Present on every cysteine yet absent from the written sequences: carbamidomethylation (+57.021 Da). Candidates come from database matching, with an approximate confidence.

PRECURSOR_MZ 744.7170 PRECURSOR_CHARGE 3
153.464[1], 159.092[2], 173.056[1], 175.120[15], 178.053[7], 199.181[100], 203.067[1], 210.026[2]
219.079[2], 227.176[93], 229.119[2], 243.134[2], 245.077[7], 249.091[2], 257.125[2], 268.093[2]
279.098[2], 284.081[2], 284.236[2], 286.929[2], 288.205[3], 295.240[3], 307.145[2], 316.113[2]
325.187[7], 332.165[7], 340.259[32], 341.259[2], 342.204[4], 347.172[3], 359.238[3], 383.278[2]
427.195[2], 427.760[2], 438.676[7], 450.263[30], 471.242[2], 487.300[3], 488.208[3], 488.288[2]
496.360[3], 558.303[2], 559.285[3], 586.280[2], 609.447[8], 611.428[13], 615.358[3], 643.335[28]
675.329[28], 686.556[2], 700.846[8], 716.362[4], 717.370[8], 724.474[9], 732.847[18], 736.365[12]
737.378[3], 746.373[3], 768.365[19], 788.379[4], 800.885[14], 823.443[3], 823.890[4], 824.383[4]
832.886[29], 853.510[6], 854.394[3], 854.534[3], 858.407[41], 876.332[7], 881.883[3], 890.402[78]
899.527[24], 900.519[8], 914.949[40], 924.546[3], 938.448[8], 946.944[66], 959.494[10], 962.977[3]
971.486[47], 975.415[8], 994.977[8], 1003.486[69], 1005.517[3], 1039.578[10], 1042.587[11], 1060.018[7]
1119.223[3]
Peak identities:
y1	175.120
y8	899.527
y8++	450.263
y10++	558.303
y12++	675.329
y13++	732.847
y14++	768.365
y15++	832.886
y16++	890.402
y17++	946.944
y18++	1003.486
y19++	1060.018
b2	227.176
b3	340.259
y12-CH4SO++	643.335
y13-CH4SO++	700.846
y14-CH4SO++	736.365
y15-CH4SO++	800.885
y15-H2O++	823.890
y15-NH3++	824.383
y16-CH4SO++	858.407
y16-NH3++	881.883
y17-CH4SO++	914.949
y18-CH4SO++	971.486
y18-NH3++	994.977
a2	199.181
int DG	173.056
int DS	203.067
int LD	229.119
int DE	245.077
int M(ox)T	249.091
int QQ	257.125
int DEA	316.113
int ILD	342.204
int ILDE	471.242
Peptide call: IIILDEADSM(ox)TDGAQQALRR 0.99
PTMs: oxidation on M10
Elemental formula: C92H158N28O34S
Calculated mass: 2231.1216 Da
Mass error: +3.4 ppm
Matched intensity: 78%
Bonds covered: 11 of 19
Species: Homo sapiens
Residues the ladder does not order: S9-M10, T11-D12, G13-R19

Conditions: Species: Homo sapiens. Peptides were produced with trypsin as the protease. Fragmentation by HCD.